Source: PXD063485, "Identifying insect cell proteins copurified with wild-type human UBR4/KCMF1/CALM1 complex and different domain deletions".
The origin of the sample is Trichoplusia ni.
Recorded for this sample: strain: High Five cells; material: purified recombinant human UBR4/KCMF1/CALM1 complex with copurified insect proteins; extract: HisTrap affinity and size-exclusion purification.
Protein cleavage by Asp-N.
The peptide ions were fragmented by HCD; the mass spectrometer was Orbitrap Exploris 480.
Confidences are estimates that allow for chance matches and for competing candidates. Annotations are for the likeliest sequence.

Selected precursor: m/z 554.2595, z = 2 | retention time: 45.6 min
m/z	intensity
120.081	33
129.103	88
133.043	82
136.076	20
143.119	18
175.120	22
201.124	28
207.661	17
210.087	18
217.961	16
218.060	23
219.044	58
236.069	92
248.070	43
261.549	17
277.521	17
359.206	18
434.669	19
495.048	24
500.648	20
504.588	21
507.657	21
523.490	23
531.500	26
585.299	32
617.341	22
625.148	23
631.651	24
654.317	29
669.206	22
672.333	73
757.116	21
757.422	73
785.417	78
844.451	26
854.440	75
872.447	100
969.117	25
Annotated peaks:
y2 +C[+57.0215]G	236.069
b5	585.299
b6 +S	672.333
b7 +L	785.417
b8 +S	872.447
y2-H2O	218.060
b6-H2O	654.317
b8-H2O	854.440
a7	757.422
a8	844.451
imm. C(cam)	133.043
Putative peptide: DARLESLSC[+57.0215]G
Match confidence: 0.90
Chemical formula: C43H74N14O18S
Theoretical neutral mass: 1106.5026 Da
Mass error: +1.6 ppm
Cleavages seen: 4 of 9
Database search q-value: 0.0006
From protein: Protein purity of essence (LOC113494523, A0A7E5VK81)
Precursor neutral mass: 1106.504 Da
Residues whose order the peaks leave open: D1-E5, C9-G10